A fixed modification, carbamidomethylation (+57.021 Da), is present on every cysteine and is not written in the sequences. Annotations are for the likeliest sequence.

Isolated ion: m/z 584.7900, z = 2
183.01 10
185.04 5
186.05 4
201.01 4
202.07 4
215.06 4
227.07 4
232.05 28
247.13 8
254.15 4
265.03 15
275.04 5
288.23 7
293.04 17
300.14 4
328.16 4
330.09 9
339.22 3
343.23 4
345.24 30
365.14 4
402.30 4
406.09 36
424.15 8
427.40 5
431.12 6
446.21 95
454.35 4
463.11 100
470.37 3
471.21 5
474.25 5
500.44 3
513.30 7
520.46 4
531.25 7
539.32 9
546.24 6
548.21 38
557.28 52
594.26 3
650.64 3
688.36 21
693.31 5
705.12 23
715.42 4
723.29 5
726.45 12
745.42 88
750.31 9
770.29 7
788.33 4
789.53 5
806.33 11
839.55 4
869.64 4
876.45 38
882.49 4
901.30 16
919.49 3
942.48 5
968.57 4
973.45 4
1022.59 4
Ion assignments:
232.05  y2 +GR
345.24  y3 +L
446.21  y4 +T
288.23  y5^2 +E
688.36  y6 +L
745.42  y7 +G
876.45  y8 +M
293.04  b2 +EY
424.15  b3 +M
594.26  b5 +GL
723.29  b6 +E
215.06  y2-NH3
328.16  y3-NH3
275.04  b2-H2O
406.09  b3-H2O
463.11  b4-H2O
806.33  b7-H2O
919.49  b8-H2O
265.03  a2
Sequence: EYMGLETLGR (confidence 99%)
Mods: none
Molecular formula: C50H81N13O17S
Monoisotopic mass: 1167.5594 Da
Precursor error: +5.2 ppm
Explained intensity: 60%
Cleavages seen: 7 of 9
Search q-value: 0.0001
Neutral mass: 1167.565 Da

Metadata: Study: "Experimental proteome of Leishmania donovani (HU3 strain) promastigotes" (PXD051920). Sample origin: Leishmania donovani. Sample details: strain: HU3; material: promastigote cells; time: mid-logarithmic growth phase; medium: RPMI with 10% fetal bovine serum and hemin. Enzymatic digestion was performed using trypsin. Note that the instrument was LTQ Orbitrap Velos. MS2 resolution: low (0.5 m/z tolerance).